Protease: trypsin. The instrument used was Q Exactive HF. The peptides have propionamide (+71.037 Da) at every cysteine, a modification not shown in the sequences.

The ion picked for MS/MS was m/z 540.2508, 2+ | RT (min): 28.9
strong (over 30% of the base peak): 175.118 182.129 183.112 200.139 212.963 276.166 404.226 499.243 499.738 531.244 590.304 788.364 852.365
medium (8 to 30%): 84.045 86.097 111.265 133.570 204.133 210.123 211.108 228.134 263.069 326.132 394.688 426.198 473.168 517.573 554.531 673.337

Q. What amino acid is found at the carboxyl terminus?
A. The residue is arginine (R).

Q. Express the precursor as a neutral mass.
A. 1078.487 Da, the result of (m/z minus 1.00728) times 2.

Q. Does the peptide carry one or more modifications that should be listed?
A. Yes, this peptide has oxidation on M4.

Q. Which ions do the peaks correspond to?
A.
* 175.118 = y1 +R
* 276.166 = y2 +T
* 404.226 = y3 +Q
* 590.304 = y4 +W
* 852.365 = y6 +DM[+15.9949]
* 228.134 = b2 +QV
* 673.337 = y5-CH4SO
* 788.364 = y6-CH4SO
* 210.123 = b2-H2O
* 211.108 = b2-NH3
* 326.132 = b3-NH3
* 426.198 = b4-CH4SO
* 473.168 = b4-NH3
* 200.139 = a2
* 531.244 = precursor-H2O++
* 263.069 = internal DM[+15.9949]
* 84.045 = Imm-Q-NH3

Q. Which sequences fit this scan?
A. QVDM[+15.9949]WQTR
P(correct): 99%